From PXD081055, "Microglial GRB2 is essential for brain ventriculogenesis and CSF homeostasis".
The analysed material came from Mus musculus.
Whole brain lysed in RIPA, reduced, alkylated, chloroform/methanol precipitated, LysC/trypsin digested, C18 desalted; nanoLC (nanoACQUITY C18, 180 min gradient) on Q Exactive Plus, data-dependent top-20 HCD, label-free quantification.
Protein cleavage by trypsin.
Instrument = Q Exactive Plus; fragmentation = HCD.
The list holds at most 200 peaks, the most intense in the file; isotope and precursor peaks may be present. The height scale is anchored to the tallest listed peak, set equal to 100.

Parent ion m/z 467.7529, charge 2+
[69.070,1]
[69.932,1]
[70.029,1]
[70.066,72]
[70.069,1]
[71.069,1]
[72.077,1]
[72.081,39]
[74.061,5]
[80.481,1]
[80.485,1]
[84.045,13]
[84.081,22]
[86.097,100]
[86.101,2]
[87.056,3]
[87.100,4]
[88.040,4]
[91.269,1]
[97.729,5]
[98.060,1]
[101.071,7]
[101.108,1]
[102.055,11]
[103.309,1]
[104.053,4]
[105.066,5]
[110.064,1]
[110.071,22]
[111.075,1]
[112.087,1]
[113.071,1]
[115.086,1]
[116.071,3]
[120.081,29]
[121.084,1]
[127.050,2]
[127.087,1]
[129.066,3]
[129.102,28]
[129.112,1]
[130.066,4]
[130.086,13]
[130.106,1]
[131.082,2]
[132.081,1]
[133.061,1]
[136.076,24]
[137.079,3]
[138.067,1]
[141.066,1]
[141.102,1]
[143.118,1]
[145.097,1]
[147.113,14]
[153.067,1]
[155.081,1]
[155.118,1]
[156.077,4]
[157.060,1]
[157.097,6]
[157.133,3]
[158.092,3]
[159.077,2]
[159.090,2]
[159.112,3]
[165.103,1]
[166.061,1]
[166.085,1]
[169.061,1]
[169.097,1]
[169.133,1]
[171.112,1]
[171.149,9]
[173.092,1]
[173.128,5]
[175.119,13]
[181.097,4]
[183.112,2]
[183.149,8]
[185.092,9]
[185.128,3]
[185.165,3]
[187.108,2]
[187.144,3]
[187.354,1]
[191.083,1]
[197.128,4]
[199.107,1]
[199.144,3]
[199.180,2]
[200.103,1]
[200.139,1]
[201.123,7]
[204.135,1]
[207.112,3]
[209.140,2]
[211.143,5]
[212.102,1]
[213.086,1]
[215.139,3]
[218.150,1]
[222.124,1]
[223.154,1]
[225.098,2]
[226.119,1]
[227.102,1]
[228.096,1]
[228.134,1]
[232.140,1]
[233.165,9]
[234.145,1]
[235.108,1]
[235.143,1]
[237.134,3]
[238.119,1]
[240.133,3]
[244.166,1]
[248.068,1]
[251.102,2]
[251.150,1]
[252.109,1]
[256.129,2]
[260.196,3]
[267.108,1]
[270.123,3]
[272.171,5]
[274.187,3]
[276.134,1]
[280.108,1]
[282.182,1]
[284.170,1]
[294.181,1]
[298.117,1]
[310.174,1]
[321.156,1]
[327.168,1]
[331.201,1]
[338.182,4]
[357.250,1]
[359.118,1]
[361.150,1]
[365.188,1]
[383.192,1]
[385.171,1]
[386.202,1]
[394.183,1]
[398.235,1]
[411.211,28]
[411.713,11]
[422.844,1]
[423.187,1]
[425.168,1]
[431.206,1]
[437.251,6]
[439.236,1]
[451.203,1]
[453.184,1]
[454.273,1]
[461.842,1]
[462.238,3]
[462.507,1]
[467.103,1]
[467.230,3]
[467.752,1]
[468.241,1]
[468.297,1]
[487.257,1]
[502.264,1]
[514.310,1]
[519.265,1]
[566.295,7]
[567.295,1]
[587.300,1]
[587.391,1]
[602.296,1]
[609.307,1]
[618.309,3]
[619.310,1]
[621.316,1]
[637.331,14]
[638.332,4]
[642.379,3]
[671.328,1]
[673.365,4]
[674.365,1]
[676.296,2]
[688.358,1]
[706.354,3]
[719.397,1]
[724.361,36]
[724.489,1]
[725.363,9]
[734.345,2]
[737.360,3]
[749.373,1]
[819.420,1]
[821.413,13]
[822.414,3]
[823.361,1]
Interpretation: LPSAEVYR
Match confidence: 99%
Modifications: none | Theoretical neutral mass: 933.4920 Da | Precursor mass error: -0.8 ppm | Explained intensity: 53% | Backbone bonds with an ion: 7 of 7 | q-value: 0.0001 | Measured neutral mass: 933.491 Da | Order taken from the database: none
What each peak is: Imm-L/I = 86.097, Imm-P = 70.066, Imm-V = 72.081, y6 = 724.361, y7 2+ = 411.211, Imm-Y = 136.076, y5 = 637.331, y1 = 175.119, Imm-E-H2O = 84.045, y7 = 821.413, y7 2+ isotope = 411.713, Imm-E = 102.055, y6 isotope = 725.363, int(PS) = 185.092, a2 = 183.149, y4 = 566.295, int(PS-CO) = 157.097, y3 = 437.251, b2 = 211.143, Imm-L/I isotope = 87.100, y2 = 338.182, y5 isotope = 638.332, y7 isotope = 822.414, y6-H2O = 706.354, y1-NH3 = 158.092, Imm-Y isotope = 137.079, int(PSA) = 256.129, int(SA) = 159.077, int(SA-CO) = 131.082, precursor 2+ = 467.752, Imm-R-NH3 = 112.087, Imm-P isotope = 71.069, int(PSA-H2O) = 238.119, Imm-R = 129.112, int(SA-H2O) = 141.066, int(PSAE) = 385.171, y4 isotope = 567.295, y2-NH3 = 321.156